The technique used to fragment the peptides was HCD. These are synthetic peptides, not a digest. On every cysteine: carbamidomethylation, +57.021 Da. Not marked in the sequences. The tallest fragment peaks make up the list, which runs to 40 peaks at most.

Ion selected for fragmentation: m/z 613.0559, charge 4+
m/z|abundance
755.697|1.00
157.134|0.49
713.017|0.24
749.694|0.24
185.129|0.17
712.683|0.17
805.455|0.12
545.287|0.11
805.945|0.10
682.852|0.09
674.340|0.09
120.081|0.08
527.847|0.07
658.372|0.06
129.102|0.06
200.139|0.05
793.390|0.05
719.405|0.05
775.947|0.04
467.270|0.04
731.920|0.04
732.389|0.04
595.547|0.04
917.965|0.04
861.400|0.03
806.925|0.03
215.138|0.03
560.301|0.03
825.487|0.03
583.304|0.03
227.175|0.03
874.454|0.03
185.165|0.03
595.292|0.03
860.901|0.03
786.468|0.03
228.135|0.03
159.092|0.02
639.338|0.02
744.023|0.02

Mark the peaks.
y(19)³⁺ (755.697) | a(2) (157.134) | y(18)³⁺ isotope (713.017) | b(2) (185.129) | y(18)³⁺ (712.683) | y(4) (545.287) | y(12)²⁺ (682.852) | y(17)³⁺ (674.340) | immonium F (120.081) | y(5) (658.372) | y(20)³⁺ (793.390) | y(7)²⁺ (467.270) | y(13)²⁺ (732.389) | y(20)⁴⁺ isotope (595.547) | y(16)²⁺ (917.965) | y(9)²⁺ (560.301) | y(15)³⁺ (583.304) | y(15)²⁺ (874.454) | y(20)⁴⁺ (595.292) | y(6) (786.468) | immonium W (159.092) | y(11)²⁺ (639.338)

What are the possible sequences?
AIEDWSHFVSSAGEFKLPCLR, probability 0.99